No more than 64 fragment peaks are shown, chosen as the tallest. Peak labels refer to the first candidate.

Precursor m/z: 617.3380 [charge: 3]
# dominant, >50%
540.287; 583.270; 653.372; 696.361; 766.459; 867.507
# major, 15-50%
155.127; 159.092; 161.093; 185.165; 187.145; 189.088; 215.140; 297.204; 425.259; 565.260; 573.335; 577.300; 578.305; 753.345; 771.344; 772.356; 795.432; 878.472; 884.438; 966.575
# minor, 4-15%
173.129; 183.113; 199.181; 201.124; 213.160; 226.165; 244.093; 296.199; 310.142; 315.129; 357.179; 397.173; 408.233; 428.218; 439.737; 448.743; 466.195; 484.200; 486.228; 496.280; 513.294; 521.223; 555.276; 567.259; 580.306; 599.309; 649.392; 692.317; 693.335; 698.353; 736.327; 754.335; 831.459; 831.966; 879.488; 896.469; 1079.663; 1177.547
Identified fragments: 155.13 (y1), 161.09 (a2), 173.13 (int VT-CO), 183.11 (int VT-H2O), 185.17 (int VI-CO), 187.15 (int TL-CO), 189.09 (b2), 201.12 (int VT), 213.16 (int VI), 215.14 (int TL), 226.17 (y2), 244.09 (int DQ), 297.20 (y3), 310.14 (int PPD), 315.13 (int DQA), 357.18 (int LDQ), 397.17 (int SPPD), 408.23 (y4-NH3), 425.26 (y4), 428.22 (int LDQA), 540.29 (y5), 583.27 (int PPDSSV), 599.31 (int PDSSVI), 653.37 (y6), 753.35 (b8-H2O), 766.46 (y7), 771.34 (b8), 831.46 (y16 2+), 831.97 (y16 2+ M+1), 867.51 (y8), 884.44 (b9), 966.58 (y9), 1079.66 (y10)
Rank 1: TSPPDSSVIVTLLDQAAK[Label:13C(6)15N(2)] [firm, 99%]
PTMs: a heavy SILAC label on K18 | Formula: C74[13C]6H136N18[15N]2O29 | Intensity explained: 65% | Cleavages seen: 11 of 17 | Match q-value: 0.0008 | From protein: NAD-dependent protein deacetylase sirtuin-1 (SIRT1, Q96EB6) | Residues: 544-561 | Precursor neutral mass: 1848.992 Da | Order not fixed by the main ion series: T1-S2, P3-V8

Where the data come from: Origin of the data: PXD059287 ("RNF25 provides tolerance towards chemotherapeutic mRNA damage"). Organism(s): Homo sapiens. Recorded for this sample: strain: HAP1; material: cells; dose: 5 µM; time: 4 hours; extract: diGly (ubiquitin remnant) peptide enrichment. Protease for the digest: trypsin. Instrument used: Q Exactive Plus. Fragmentation used: HCD.